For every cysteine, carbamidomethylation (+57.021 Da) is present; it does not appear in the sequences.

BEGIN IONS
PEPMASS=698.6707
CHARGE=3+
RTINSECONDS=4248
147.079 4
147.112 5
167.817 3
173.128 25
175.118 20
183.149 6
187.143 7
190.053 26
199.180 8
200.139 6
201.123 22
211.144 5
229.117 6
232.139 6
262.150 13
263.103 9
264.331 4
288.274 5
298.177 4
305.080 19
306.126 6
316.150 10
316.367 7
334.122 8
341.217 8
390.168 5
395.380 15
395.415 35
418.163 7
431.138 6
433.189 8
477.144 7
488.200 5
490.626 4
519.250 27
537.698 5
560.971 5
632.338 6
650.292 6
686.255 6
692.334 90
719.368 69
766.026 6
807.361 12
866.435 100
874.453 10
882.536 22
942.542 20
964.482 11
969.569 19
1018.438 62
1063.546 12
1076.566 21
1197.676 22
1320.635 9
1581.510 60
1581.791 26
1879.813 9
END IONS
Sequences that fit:
1) [Acetyl]-M[Oxidation]DLLDKDEPIFSIQESR | very strong, 99%
Mods: acetylation on the N-terminus and oxidation on M1
Molecular formula: C90H144N22O33S
Calculated mass: 2092.9987 Da
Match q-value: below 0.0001
Observed mass: 2092.990 Da
Stretches of unproven order: L4-K6, D7-E8, P9-I10, Q14-E15
Fragment matches: 175.118 y1, 262.150 y2, 519.250 y4, 632.338 y5, 719.368 y6, 866.435 y7, 1076.566 y9, 1320.635 y11, 190.053 b1, 305.080 b2, 418.163 b3, 1018.438 b8, 390.168 a3, 488.200 internal DKDE

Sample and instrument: The sample originates from Schistosoma mansoni. Experimental condition: material: esophageal fragment of adult worm; time: adult, 45 days after mouse infection. The digest was prepared with trypsin. The experiment used Q Exactive HF as its mass spectrometer.